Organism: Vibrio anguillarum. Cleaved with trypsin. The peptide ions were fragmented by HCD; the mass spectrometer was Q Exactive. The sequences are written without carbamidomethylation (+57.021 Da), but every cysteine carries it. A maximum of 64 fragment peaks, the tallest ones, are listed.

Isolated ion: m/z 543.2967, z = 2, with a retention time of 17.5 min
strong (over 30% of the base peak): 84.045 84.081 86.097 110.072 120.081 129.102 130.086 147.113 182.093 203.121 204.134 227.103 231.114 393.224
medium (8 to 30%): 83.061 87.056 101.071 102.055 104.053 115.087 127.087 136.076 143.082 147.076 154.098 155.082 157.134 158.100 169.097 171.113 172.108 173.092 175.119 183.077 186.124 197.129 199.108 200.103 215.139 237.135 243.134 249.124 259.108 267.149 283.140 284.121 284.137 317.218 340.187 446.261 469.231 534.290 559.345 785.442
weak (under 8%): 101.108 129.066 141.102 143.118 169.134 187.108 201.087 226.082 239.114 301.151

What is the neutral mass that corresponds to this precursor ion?
The m/z less the proton mass (1.00728), all multiplied by 2, is 1084.579 Da.

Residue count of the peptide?
10 residues.

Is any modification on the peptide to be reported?
No, none.

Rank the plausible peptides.
QATPELELGK
Certainty: very high
Lower-ranked matches: nothing close

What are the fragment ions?
imm(E-H2O) at 84.045, imm(K-NH3) at 84.081, imm(L/I) at 86.097, a1 at 101.071, imm(K) at 101.108, imm(E) at 102.055, y1-H2O at 129.102, y1-NH3 at 130.086, y1 at 147.113, a2 at 172.108, b2-H2O at 182.093, b2-NH3 at 183.077, y2-H2O at 186.124, y2-NH3 at 187.108, b2 at 200.103, y2 at 204.134, b3-H2O at 283.140, b3-NH3 at 284.121, b3 at 301.151, y3 at 317.218, internal-PEL at 340.187, y7++ at 393.224, y4 at 446.261, internal-PELE at 469.231, p-H2O++ at 534.290, y5 at 559.345, y7 at 785.442

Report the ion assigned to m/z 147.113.
Assignment for m/z 147.113: y1, i.e. the last residue (K), charge 1+.

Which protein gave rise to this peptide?
Phosphoenolpyruvate carboxylase (ppc, A0AAW4BCB9), residues 682 to 691.

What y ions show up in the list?
y1, y2, y3, y4, y5 and y7.

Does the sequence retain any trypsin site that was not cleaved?
None present.